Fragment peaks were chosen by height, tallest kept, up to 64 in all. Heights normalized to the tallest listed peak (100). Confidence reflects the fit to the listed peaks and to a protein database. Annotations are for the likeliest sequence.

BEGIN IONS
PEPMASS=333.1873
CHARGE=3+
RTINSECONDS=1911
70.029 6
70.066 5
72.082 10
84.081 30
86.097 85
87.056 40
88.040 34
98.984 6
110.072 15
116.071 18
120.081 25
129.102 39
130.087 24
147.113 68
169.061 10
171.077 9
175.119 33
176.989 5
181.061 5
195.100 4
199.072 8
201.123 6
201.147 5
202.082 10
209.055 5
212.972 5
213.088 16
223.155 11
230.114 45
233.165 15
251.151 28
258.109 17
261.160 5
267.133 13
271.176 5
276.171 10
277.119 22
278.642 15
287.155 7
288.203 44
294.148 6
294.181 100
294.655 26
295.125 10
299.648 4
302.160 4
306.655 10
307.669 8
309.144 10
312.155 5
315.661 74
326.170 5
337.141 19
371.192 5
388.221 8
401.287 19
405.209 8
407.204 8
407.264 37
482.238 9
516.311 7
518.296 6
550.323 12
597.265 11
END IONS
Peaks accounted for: 175.119 y1 +R, 288.203 y2 +L, 401.287 y3 +L, 201.147 y3 2+, 516.311 y4 +D, 251.151 b2 +HL, 482.238 b5 +SSG, 597.265 b6 +D, 271.176 y2-NH3, 407.204 b4-H2O, 223.155 a2, 86.097 immonium L/I, 88.040 immonium D, 110.072 immonium H
Top candidate: HLSSGDLLR
Estimated confidence: 98%
PTMs: none; Formula: C42H72N14O14; Precursor mass error: +4.8 ppm; Intensity explained: 27%; Protein's organism: Bos taurus; Neutral mass: 996.540 Da

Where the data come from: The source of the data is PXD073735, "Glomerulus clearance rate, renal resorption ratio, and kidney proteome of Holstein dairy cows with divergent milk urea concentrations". Sample: Bos taurus. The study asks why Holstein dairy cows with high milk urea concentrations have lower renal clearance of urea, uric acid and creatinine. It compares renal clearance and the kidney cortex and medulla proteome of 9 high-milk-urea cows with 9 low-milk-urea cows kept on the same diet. Recorded for this sample: strain: German Holstein; material: kidney cortex and medulla; medium: total mixed ration, 15% crude protein. Protease for the digest: trypsin. Spectra from Q Exactive HF.